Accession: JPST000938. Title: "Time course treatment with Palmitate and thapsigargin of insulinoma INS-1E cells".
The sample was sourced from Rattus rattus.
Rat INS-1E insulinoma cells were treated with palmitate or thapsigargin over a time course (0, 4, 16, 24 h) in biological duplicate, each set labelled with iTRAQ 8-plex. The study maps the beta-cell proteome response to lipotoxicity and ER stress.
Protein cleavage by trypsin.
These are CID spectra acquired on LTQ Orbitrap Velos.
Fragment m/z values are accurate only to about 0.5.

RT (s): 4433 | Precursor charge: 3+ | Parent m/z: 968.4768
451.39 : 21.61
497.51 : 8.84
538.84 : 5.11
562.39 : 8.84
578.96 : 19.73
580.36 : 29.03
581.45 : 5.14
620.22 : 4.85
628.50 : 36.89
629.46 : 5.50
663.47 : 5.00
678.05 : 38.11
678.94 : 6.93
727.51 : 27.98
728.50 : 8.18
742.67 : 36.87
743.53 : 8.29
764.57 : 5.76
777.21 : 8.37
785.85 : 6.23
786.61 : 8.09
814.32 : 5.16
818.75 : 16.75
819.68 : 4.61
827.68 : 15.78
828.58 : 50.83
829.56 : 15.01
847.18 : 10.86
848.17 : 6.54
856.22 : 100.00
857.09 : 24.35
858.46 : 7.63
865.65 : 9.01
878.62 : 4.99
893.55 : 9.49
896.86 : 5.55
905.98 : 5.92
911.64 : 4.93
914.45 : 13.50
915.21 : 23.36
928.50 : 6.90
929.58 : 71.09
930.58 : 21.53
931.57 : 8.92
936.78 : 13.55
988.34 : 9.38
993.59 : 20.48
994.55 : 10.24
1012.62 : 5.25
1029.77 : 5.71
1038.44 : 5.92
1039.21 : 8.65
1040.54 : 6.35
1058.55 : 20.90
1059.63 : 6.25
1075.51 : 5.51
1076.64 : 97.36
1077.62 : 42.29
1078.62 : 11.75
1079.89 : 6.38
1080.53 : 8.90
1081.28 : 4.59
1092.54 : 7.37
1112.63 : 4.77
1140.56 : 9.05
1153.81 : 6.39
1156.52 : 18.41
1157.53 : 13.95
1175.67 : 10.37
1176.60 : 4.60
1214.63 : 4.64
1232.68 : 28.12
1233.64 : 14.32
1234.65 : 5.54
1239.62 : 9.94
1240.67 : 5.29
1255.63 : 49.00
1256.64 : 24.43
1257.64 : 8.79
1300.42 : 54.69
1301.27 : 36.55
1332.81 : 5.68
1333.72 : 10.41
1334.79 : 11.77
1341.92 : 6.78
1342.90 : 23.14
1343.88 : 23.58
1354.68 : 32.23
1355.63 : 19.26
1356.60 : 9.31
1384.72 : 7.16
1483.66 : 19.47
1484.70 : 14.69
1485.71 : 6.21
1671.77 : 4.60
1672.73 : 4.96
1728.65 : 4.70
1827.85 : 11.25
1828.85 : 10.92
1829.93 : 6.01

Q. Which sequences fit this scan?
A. (itraq8)-RGDAGAEYVMESTGVFTTM(ox)EK(itraq8)
Estimated probability: 0.90

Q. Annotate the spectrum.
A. 856.22 b(14)-H2O²⁺, 1076.64 y(6), 929.58 y(5), 828.58 y(4), 1077.62 y(6) M+1, 678.05 b(10)²⁺, 742.67 b(11)²⁺, 1354.68 b(10), 580.36 y(2), 1232.68 y(8), 727.51 y(3), 451.39 y(1), 930.58 y(5) M+1, 1058.55 y(6)-H2O, 1483.66 b(11), 1355.63 b(10) M+1, 827.68 b(13)-H2O²⁺, 829.56 y(4) M+1, 1484.70 b(11) M+1, 1233.64 y(8) M+1, 914.45 b(15)²⁺, 1827.85 b(15), 1828.85 b(15) M+1, 1333.72 y(9), 1175.67 y(7), 988.34 b(16)²⁺, 562.39 y(2)-H2O, 728.50 y(3) M+1, 1153.81 b(19)-H2O²⁺, 785.85 b(12)²⁺, 581.45 y(2) M+1, 538.84 y(6)²⁺, 1672.73 b(13) M+1, 911.64 y(5)-H2O, 1214.63 y(8)-H2O, 1671.77 b(13), 1176.60 y(7) M+1

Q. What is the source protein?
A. Glyceraldehyde-3-phosphate dehydrogenase (LOC108352348, E9PTN6, Rattus norvegicus), residues 85 to 105.

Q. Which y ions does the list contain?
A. y1, y2, y3, y4, y5, y6, y7, y8 and y9.

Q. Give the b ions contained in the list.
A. b10, b11, b12, b13, b15 and b16.